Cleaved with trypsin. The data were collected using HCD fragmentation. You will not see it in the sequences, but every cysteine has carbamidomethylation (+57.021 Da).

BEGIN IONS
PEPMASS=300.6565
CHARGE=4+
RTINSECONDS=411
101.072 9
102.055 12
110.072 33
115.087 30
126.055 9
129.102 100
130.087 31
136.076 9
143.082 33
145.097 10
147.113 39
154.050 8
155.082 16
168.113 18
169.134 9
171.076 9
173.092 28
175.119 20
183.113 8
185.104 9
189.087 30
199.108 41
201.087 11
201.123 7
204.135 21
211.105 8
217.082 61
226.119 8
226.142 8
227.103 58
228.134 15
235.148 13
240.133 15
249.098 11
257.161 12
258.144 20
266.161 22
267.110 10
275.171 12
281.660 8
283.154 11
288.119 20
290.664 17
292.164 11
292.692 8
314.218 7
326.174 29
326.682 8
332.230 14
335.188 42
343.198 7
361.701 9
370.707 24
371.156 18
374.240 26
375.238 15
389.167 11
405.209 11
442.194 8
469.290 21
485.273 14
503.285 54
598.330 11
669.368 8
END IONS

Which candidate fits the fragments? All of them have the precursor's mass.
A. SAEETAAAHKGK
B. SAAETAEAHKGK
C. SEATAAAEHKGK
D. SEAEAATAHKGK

Answer C: SEATAAAEHKGK.

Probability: 0.99
Fragment annotation:
m/z 147.113: y1
m/z 204.135: y2
m/z 332.230: y3
m/z 469.290: y4
m/z 235.148: y4++
m/z 598.330: y5
m/z 669.368: y6
m/z 335.188: y6++
m/z 370.707: y7++
m/z 217.082: b2
m/z 288.119: b3
m/z 389.167: b4
m/z 129.102: y1-H2O
m/z 130.087: y1-NH3
m/z 314.218: y3-H2O
m/z 290.664: y5-H2O++
m/z 361.701: y7-H2O++
m/z 371.156: b4-H2O
m/z 442.194: b5-H2O
m/z 189.087: a2
m/z 102.055: Imm-E
m/z 110.072: Imm-H